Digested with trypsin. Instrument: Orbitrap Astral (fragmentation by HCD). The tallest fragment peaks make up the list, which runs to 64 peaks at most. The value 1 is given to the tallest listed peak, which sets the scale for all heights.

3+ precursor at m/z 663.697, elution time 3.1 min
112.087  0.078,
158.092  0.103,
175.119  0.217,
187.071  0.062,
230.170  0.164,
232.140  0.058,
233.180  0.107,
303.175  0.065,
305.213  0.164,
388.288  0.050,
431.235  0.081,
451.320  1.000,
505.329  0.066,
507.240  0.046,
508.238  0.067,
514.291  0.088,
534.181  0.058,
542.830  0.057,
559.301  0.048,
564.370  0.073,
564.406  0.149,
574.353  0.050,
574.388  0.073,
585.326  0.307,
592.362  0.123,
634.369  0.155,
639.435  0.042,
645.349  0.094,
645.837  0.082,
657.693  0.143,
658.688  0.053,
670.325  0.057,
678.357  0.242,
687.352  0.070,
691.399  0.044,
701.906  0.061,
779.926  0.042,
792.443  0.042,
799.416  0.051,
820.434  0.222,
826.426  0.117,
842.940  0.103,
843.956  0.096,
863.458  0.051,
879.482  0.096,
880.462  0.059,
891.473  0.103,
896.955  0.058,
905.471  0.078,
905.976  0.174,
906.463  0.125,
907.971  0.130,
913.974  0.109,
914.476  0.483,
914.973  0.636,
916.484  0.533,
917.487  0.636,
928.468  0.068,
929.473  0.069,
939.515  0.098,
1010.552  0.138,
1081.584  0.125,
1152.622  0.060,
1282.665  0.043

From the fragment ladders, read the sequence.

With m/z 663.697 and charge 3+, the precursor has a neutral mass of 1988.069 Da.

y ladder, read from the C-terminal end, beginning with water plus a proton (19.018):
y1 175.119: +156.101 = R
y2 232.140: +57.021 = G
y3 303.175: +71.035 = A
y4 431.235: +128.060 = Q
y5 559.301: +128.066 = Q
y6 687.352: +128.051 = Q
Subtracting the last y ion from MH+: 1301.72 = an open gap

b-ion ladder, read starting at the N-terminus, from a single proton (1.007):
b2 505.329: +504.322 = a gap consistent with L/I + S, or T + V, after taking off the terminal +304.21
b3 634.369: +129.040 = E
b4 691.399: +57.030 = G
b5 820.434: +129.035 = E
b6 891.473: +71.039 = A

Across the two ladders, b 891.473 to the complement of y 687.352: 411.26 = an open gap

That gives [504.322 Da]EGEA[411.26 Da]QQQAGR; these steps do not settle the rest.

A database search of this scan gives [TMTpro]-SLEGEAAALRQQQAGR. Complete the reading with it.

- [TMTpro]-SL: calculated 504.323, observed 504.322
- AALR: calculated 411.259, observed 411.26
Whole peptide: calculated 1988.072 Da, measured 1988.069.

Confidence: near certain, 99%
Assigned peaks: 112.087: immonium R-17, 158.092: y(1)-17, 175.119: y(1), 232.140: y(2), 303.175: y(3), 305.213: whole tag, 431.235: y(4), 505.329: b(2), 514.291: y(9)^2, 559.301: y(5), 585.326: y(11)^2, 634.369: b(3), 657.693: p-18^3, 670.325: y(6)-17, 678.357: y(13)^2, 687.352: y(6), 691.399: b(4), 779.926: b(12)^2, 792.443: a(5), 799.416: y(15)^2, 820.434: b(5), 826.426: y(7)-17, 843.956: b(13)^2, 879.482: b(14)^2, 891.473: b(6), 907.971: b(15)^2, 939.515: y(8)-17, 1010.552: y(9)-17, 1081.584: y(10)-17, 1152.622: y(11)-17